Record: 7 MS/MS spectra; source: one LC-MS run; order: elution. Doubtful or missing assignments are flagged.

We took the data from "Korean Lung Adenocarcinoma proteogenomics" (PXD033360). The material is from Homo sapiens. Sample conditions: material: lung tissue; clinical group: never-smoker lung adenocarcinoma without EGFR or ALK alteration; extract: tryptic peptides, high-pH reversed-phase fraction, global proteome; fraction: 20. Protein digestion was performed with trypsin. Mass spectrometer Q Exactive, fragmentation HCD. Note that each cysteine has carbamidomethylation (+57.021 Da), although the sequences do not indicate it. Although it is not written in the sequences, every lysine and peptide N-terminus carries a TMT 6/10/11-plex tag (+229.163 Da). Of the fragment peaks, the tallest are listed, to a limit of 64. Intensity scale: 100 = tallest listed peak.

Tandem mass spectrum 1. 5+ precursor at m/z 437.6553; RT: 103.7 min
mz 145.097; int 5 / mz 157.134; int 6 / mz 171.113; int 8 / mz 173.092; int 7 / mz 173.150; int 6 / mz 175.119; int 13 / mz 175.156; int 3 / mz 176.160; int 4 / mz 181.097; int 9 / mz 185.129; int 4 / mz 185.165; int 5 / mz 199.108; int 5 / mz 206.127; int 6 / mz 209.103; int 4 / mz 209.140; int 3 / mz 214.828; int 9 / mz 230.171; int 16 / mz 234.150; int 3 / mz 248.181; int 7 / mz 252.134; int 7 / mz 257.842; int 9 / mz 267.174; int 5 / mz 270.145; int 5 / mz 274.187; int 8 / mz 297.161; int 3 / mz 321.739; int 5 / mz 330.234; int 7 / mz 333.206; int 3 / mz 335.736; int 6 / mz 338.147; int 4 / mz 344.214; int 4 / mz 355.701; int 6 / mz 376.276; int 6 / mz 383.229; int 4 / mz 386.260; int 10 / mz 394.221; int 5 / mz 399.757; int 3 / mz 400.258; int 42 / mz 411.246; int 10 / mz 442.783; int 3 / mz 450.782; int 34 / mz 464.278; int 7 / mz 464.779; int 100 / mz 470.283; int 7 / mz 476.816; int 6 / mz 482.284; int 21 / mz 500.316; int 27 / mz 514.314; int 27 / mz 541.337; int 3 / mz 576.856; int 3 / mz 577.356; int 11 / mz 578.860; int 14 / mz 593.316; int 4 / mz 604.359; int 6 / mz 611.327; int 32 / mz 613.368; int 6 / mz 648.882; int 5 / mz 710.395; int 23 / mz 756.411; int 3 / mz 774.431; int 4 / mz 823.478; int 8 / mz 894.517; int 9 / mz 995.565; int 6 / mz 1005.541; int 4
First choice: M(+15.99)KEEVPTALVEAHVR via the M+1 peak
Confidence: favoured, 80%
Also possible: MKEEVP(+15.99)TALVEAHVR via the M+1 peak - outside chance, 10%
The doubt is over which residue is modified.
Source protein: SWI/SNF complex subunit SMARCC2 (SMARCC2, Q8TAQ2)
Identified fragments under the best match: y5 = 611.327, y6 = 710.395, y4 = 482.284, tag ion = 230.171, y1 = 175.119, y3 = 411.246, y8 = 894.517, y7 = 823.478, y2 = 274.187, int(PTA-18) = 252.134, y9 = 995.565, y3^2 = 206.127, y6^2 = 355.701, int(PTA) = 270.145, y3-17 = 394.221, y5-18 = 593.316, int(EAH) = 338.147, int(PTAL) = 383.229, y5-18^2 = 297.161

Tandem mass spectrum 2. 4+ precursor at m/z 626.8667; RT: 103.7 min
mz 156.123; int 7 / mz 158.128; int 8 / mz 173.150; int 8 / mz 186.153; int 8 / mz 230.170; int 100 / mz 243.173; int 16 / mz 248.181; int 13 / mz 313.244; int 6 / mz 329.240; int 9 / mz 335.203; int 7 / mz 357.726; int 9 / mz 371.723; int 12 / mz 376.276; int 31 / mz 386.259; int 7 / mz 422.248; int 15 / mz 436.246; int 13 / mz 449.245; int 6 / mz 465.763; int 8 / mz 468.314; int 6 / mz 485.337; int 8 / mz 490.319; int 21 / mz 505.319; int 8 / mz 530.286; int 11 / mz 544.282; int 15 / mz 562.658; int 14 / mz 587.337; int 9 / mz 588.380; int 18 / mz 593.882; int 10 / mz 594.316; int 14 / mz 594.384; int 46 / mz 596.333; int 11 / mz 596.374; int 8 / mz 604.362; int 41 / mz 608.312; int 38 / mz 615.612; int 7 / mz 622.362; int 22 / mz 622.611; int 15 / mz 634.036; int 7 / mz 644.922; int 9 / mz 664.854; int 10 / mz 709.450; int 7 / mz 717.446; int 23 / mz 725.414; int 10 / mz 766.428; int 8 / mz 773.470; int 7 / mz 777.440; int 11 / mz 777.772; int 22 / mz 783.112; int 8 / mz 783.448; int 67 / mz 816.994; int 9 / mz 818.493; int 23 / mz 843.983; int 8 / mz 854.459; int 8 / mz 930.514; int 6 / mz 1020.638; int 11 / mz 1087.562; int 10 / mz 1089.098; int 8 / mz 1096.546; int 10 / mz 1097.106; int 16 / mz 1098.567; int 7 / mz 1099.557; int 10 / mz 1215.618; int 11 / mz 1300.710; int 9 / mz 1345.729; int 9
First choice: VRQEESEQIKTLNNK via the M+1 peak
Confidence: secure, 99%
PTMs: only the fixed ones | Formula: C99[13C]12H190N27[15N]3O34 | Monoisotopic mass: 2502.4374 Da | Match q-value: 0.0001 | Source protein: Keratin, type II cytoskeletal 7 (KRT7, P08729) | Stretches of unproven order: Q3-E4
Identified fragments: tag ion = 230.170, y3 = 604.362, b8^2 = 608.312, y1 = 376.276, y4 = 717.446, y5 = 818.493, parent-17^4 = 622.362, y2 = 490.319, y6^2 = 588.380, b2^2 = 243.173, b7^2 = 544.282, parent-17^4 13C = 622.611, b10^3 = 562.658, b5^2 = 436.246, b4^2 = 371.723, b8 = 1215.618, b9^2 = 664.854, b7 = 1087.562, b4-17 = 725.414, y3-17 = 587.337, y7^2 = 644.922, b1 = 329.240, y10^2 = 816.994, b5-17 = 854.459, b2 = 485.337, b3-17 = 596.374, b12^3 = 634.036, y9^2 = 773.470, b2-17 = 468.314

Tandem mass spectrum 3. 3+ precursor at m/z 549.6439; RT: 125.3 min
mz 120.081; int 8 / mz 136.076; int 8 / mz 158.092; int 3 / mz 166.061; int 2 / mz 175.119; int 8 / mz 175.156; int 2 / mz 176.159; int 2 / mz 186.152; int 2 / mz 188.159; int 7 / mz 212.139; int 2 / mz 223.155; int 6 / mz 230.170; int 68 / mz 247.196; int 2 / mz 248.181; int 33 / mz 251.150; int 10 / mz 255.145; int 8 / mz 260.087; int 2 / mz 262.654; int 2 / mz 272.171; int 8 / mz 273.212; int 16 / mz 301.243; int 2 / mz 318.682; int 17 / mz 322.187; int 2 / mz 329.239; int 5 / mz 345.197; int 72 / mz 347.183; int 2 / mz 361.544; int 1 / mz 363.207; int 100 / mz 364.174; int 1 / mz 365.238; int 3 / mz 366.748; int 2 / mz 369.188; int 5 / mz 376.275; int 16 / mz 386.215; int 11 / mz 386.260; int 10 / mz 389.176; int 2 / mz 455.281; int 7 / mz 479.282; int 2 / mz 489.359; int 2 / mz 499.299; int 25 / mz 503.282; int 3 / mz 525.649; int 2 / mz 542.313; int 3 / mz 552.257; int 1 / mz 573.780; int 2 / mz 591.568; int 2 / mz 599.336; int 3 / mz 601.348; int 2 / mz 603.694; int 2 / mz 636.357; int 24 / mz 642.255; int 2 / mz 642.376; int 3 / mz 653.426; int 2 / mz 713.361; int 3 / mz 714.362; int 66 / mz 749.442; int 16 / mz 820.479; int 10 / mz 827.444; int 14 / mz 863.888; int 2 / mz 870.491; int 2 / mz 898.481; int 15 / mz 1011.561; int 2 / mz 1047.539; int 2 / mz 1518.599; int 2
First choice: VGS(-18.01)SGDIALHINPR
Confidence: favoured, 65%
Also possible: VGSS(-18.01)GDIALHINPR - outside chance, 15%; VGSSGD(-18.01)IALHINPR - outside chance, 10%
The doubt is over which residue is modified.
Source protein: Galectin-4 (LGALS4, P56470)
Identified fragments under the best match: tag ion = 230.170, b6 = 714.362, y4 = 499.299, y5 = 636.357, y5^2 = 318.682, y6 = 749.442, b8 = 898.481, b7 = 827.444, y3 = 386.215, b2 = 386.260, y7 = 820.479, y2-17 = 255.145, y2 = 272.171, y1 = 175.119, b3 = 455.281, y3-17 = 369.188, b1 = 329.239, y1-17 = 158.092, b5 = 599.336, b4 = 542.313, a8 = 870.491, a1 = 301.243, b9 = 1011.561, int(ALH) = 322.187, int(SGD) = 260.087

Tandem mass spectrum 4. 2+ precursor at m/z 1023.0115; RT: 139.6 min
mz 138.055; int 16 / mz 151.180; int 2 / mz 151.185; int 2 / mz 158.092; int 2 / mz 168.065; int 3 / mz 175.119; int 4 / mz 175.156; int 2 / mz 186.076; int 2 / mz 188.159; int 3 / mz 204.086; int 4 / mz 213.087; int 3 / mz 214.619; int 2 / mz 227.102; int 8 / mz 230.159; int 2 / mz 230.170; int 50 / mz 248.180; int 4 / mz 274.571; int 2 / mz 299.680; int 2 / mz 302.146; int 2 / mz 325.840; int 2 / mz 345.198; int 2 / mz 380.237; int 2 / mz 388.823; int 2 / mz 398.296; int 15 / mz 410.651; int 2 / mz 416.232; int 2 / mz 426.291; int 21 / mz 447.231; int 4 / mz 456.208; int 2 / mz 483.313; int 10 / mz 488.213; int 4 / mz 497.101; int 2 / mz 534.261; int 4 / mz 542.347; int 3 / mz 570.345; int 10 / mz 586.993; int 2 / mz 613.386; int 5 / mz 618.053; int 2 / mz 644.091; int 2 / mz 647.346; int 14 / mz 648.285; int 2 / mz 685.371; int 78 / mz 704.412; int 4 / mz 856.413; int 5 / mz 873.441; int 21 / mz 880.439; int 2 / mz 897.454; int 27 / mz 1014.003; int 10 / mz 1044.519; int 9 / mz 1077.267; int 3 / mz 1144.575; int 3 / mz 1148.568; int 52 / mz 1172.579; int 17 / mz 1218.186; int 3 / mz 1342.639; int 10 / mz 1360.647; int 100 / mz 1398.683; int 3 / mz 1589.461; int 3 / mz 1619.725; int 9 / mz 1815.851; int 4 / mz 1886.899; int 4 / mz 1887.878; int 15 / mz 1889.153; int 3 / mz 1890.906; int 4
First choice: PVGSDPDFQPELSGAGSR
Confidence: secure, 99%
PTMs: only the fixed ones | Formula: C85[13C]4H138N23[15N]O31 | Monoisotopic mass: 2044.0064 Da | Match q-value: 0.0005 | Source protein: Thioredoxin-like protein 1 (TXNL1, O43396) | Stretches of unproven order: P1-V2, P6-D7, P10-E11, G14-S17
Identified fragments: y13 = 1360.647, b5 = 685.371, y11 = 1148.568, tag ion = 230.170, b7 = 897.454, b2 = 426.291, y9 = 873.441, b9 = 1172.579, a2 = 398.296, y7 = 647.346, b3 = 483.313, b4 = 570.345, parent-18^2 = 1014.003, y13-18 = 1342.639, b8 = 1044.519, y16 = 1619.725, int(PE) = 227.102, y9-17 = 856.413, int(PDFQ) = 488.213, y6 = 534.261, y1 = 175.119, y5 = 447.231, a9 = 1144.575, b11 = 1398.683, a4 = 542.347, int(DP) = 213.087, y1-17 = 158.092, y3-17 = 302.146

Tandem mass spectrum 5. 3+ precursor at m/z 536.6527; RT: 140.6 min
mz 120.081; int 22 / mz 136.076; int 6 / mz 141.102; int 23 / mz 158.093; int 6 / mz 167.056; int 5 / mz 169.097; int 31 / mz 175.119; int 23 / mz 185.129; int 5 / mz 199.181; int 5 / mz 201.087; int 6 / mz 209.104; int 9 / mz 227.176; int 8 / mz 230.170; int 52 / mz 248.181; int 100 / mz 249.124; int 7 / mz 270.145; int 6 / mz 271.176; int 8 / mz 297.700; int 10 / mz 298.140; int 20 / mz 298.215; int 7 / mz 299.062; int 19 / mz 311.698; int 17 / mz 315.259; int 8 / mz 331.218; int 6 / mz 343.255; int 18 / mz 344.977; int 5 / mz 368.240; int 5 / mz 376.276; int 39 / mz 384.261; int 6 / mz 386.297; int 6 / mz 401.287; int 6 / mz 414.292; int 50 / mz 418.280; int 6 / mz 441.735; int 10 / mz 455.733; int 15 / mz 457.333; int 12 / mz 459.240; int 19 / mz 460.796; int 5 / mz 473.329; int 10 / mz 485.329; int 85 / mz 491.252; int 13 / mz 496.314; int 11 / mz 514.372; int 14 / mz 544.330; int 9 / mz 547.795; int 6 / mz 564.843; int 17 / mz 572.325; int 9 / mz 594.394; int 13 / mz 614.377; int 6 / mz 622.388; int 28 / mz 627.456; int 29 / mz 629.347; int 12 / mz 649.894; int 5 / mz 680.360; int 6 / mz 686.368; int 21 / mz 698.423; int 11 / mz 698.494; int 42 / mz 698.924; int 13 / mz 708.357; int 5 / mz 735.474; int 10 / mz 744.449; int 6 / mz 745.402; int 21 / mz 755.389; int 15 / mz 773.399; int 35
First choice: S(+27.99)GGLGGSHALLLLR
Confidence: probable, 85%
Also possible: another sequence or form - outside chance, 15%
PTMs: formylation on S1 | Formula: C68[13C]4H123N20[15N]O20 | Monoisotopic mass: 1606.9358 Da | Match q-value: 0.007 | Source protein: Leucine-rich PPR motif-containing protein, mitochondrial (LRPPRC, P42704) | Stretches of unproven order: S1-G3
Identified fragments: tag ion = 230.170, y6 = 698.494, b7 = 773.399, y5 = 627.456, y1 = 175.119, a7 = 745.402, b6 = 686.368, b3 = 459.240, b8^2 = 455.733, b7-18 = 755.389, y4 = 514.372, b9^2 = 491.252, b5 = 629.347, b4 = 572.325, a4 = 544.330, y2-17 = 271.176, int(ALL) = 298.215, y3 = 401.287, y1-17 = 158.093, y3-17 = 384.261, b10^2 = 547.795, y7^2 = 418.280

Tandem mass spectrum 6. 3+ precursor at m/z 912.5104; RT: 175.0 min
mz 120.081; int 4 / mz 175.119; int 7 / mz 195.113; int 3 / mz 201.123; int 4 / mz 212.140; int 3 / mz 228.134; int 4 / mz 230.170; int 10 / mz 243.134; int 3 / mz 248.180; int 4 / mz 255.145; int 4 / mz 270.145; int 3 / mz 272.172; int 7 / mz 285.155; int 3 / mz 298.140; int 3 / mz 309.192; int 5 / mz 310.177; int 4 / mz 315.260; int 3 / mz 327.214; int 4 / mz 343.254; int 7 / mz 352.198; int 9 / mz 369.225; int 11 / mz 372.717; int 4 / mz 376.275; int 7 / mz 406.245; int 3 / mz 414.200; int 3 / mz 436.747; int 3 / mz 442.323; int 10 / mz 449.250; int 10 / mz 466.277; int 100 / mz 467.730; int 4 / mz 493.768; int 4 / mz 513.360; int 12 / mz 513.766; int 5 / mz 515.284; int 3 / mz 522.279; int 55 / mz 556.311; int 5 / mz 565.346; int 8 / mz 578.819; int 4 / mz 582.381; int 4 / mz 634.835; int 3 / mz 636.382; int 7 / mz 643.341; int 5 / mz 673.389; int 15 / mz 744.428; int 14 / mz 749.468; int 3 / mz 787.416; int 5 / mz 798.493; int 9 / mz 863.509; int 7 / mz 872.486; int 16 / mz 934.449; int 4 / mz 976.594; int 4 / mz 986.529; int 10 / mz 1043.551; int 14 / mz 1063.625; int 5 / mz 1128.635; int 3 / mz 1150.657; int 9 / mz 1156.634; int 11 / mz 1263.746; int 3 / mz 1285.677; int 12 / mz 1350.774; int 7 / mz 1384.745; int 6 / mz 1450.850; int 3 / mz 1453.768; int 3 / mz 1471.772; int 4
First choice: LVACAQNGLEVSLSSLNLAVPPPR via the M+1 peak
Confidence: secure, 99%
PTMs: only the fixed ones | Formula: C117[13C]4H205N32[15N]O36S | Monoisotopic mass: 2733.5050 Da | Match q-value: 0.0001 | Source protein: Epidermal growth factor receptor substrate 15 (EPS15, P42566) | Stretches of unproven order: none
Identified fragments: y4 = 466.277, b6 = 872.486, b4 = 673.389, b5 = 744.428, b8 = 1043.551, b10 = 1285.677, b3 = 513.360, b9 = 1156.634, y3 = 369.225, tag ion = 230.170, b2 = 442.323, y4-17 = 449.250, b7 = 986.529, y3-17 = 352.198, y11 = 1150.657, y5 = 565.346, b1 = 343.254, y2 = 272.172, y13 = 1350.774, y8 = 863.509, y1 = 175.119, y6 = 636.382, b11 = 1384.745, y10 = 1063.625, int(LN) = 228.134, int(SL) = 201.123, y2-17 = 255.145, b12 = 1471.772, y9 = 976.594, a9 = 1128.635, a1 = 315.260, int(LE) = 243.134, int(NGLE) = 414.200, int(NGL) = 285.155, y12 = 1263.746, int(PP) = 195.113, b12-18 = 1453.768, y7 = 749.468

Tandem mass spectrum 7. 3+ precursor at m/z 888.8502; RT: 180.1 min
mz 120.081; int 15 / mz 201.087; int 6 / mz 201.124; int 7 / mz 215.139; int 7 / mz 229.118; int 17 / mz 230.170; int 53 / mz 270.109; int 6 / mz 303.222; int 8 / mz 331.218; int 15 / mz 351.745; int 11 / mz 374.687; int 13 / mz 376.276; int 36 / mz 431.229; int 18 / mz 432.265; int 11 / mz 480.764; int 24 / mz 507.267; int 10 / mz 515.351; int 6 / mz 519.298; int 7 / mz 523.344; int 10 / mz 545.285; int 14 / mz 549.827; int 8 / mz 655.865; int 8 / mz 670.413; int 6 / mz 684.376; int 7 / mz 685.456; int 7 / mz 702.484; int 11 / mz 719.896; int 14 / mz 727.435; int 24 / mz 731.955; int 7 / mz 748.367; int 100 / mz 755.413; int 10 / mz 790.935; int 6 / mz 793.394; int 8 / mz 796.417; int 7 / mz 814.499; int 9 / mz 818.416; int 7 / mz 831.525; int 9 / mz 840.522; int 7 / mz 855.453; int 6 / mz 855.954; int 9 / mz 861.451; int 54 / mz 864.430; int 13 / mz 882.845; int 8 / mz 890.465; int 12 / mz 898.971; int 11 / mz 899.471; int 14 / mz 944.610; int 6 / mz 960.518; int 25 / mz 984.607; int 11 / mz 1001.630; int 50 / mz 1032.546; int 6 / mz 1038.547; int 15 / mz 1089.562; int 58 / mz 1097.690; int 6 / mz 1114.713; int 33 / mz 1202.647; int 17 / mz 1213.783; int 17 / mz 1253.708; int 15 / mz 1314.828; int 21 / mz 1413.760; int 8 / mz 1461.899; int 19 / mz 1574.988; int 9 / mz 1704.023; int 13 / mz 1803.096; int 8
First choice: TTSNDIVEIFTVLGIEAVRK via the M+1 peak
Confidence: secure, 99%
PTMs: only the fixed ones | Formula: C114[13C]8H205N27[15N]2O36 | Monoisotopic mass: 2662.5311 Da | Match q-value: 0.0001 | Source protein: DNA-directed RNA polymerase II subunit RPB1 (POLR2A, P24928) | Stretches of unproven order: N4-D5, A17-R19
Identified fragments: b5 = 748.367, b8 = 1089.562, b6 = 861.451, tag ion = 230.170, y7 = 1001.630, y1 = 376.276, y8 = 1114.713, b7 = 960.518, y10 = 1314.828, y11 = 1461.899, int(DI) = 229.118, y9 = 1213.783, b9 = 1202.647, imm(F) = 120.081, b1 = 331.218, y13 = 1704.023, y7-17 = 984.607, y4 = 702.484, b2 = 432.265, y4^2 = 351.745, y5-17 = 814.499, y12 = 1574.988, y5 = 831.525, y14 = 1803.096, a1 = 303.222, parent-17^3 = 882.845, y4-17 = 685.456, int(TV) = 201.124, b3 = 519.298, y6 = 944.610, y8-17 = 1097.690, y2-17 = 515.351, int(EA) = 201.087